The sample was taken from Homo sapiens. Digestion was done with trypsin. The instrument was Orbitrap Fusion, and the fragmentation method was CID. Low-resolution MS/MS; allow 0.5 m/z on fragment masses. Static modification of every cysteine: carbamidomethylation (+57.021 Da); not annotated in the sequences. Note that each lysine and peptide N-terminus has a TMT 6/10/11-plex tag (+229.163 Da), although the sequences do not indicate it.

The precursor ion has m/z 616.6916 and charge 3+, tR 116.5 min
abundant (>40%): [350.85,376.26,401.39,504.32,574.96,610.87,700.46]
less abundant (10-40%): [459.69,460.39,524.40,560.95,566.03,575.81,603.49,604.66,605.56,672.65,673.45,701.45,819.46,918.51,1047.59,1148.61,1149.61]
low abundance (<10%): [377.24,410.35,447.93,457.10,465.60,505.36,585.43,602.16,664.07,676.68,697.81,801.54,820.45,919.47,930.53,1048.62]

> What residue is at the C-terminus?
Lysine [K].

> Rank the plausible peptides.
{"NINTFVETPVQK": 0.99}

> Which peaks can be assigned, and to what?
376.26,y1+
504.32,y2+
603.49,y3+
700.46,y4+
350.85,y4++
801.54,y5+
401.39,y5++
930.53,y6+
465.60,y6++
819.46,b5+
410.35,b5++
918.51,b6+
459.69,b6++
1047.59,b7+
524.40,b7++
1148.61,b8+
574.96,b8++
585.43,y3-H2O+
566.03,b8-H2O++
664.07,b10-H2O++
610.87,precursor-H2O+++
377.24,y1+ 13C
505.36,y2+ 13C
701.45,y4+ 13C
820.45,b5+ 13C
919.47,b6+ 13C
1048.62,b7+ 13C
1149.61,b8+ 13C